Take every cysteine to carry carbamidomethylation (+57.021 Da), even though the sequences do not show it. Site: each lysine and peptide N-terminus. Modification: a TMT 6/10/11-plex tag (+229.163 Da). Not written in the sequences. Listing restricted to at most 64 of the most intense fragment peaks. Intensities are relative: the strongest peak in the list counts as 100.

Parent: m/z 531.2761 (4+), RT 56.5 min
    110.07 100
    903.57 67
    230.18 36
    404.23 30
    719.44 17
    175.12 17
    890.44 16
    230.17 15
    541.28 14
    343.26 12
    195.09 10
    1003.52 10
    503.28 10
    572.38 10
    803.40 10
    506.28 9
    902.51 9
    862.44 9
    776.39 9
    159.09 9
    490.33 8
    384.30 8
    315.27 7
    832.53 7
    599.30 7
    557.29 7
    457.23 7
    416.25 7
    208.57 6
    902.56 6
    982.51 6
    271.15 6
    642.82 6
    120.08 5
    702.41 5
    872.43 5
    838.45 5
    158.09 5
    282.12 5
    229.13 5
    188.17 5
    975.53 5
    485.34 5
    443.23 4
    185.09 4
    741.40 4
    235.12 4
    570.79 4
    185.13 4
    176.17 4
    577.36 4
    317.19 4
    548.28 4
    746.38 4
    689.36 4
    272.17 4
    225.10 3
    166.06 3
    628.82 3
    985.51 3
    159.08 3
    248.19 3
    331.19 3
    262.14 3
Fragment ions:
| m/z | ion |
|---|---|
| 110.07 | imm. H |
| 158.09 | y1-NH3 |
| 159.08 | internal-SA |
| 159.09 | imm. W |
| 175.12 | y1 |
| 185.09 | internal-SP |
| 195.09 | internal-HG |
| 225.10 | internal-HS |
| 229.13 | y2-NH3 |
| 230.17 | tag ion |
| 262.14 | y5-H2O++ |
| 271.15 | y5++ |
| 282.12 | internal-HGS |
| 317.19 | y3 |
| 404.23 | y4 |
| 416.25 | b1 |
| 503.28 | b2 |
| 541.28 | y5 |
| 570.79 | b8++ |
| 599.30 | b9++ |
| 642.82 | b10++ |
| 689.36 | b3 |
| 741.40 | y7 |
| 746.38 | b4 |
| 803.40 | b5 |
| 838.45 | y8 |
| 862.44 | a6 |
| 872.43 | b6-H2O |
| 890.44 | b6 |
| 975.53 | a7 |
| 982.51 | y10 |
| 985.51 | b7-H2O |
| 1003.52 | b7 |
Best hit: WSWGGSLHGSPSIHSAAR, 99%
Modifications: only the fixed ones
Formula: C92[13C]4H141N28[15N]O26
Explained intensity: 55%
Cleavages seen: 15 of 17
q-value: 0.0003
Neutral mass: 2121.075 Da
Order not fixed by the main ion series: S12-I13

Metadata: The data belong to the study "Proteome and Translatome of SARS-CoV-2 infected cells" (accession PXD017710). The sample is from Homo sapiens. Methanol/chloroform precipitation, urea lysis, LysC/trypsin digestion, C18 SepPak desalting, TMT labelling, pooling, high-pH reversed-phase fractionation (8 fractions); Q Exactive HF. Sample conditions: run type: fraction series; material: cells; fraction: 8. The sample was digested using trypsin. Note that the data were acquired on Q Exactive HF with HCD fragmentation.